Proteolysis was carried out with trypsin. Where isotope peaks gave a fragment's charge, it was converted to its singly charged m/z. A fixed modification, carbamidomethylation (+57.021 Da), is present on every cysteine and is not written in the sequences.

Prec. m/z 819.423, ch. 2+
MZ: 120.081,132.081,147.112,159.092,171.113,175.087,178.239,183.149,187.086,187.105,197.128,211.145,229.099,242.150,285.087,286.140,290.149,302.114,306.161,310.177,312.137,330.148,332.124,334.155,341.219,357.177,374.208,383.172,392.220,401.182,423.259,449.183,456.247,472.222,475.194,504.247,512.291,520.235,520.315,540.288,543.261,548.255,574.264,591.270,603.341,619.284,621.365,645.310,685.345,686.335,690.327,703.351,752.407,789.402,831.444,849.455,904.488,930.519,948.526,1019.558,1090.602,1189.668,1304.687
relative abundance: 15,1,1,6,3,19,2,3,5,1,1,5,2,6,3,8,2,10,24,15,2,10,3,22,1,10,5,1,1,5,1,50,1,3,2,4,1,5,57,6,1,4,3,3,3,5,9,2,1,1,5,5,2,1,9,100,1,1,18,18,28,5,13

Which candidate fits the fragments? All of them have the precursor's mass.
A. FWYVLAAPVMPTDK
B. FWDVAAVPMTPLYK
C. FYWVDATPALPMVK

FWDVAAVPMTPLYK (B). Series b and y, matched ions: 4 for A, 18 for B and 1 for C.

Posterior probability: 0.99
Marked peaks: 147.112: y1; 310.177: y2; 423.259: y3; 520.315: y4; 621.365: y5; 752.407: y6; 849.455: y7; 948.526: y8; 1019.558: y9; 1090.602: y10; 1189.668: y11; 1304.687: y12; 334.155: b2; 449.183: b3; 548.255: b4; 619.284: b5; 690.327: b6; 789.402: b7; 603.341: y5-18; 831.444: y7-18; 930.519: y8-18; 306.161: a2; 171.113: int(VA); 183.149: int(PL-28); 197.128: int(VP); 211.145: int(PL); 229.099: int(PM); 242.150: int(VAA); 286.140: int(DVA); 302.114: int(WD); 312.137: int(PMT-18); 330.148: int(PMT); 341.219: int(VAAV); 357.177: int(DVAA); 374.208: int(PLY); 401.182: int(WDV); 472.222: int(WDVA); 540.288: int(PMTPL); 703.351: int(PMTPLY); 120.081: F immonium; 159.092: W immonium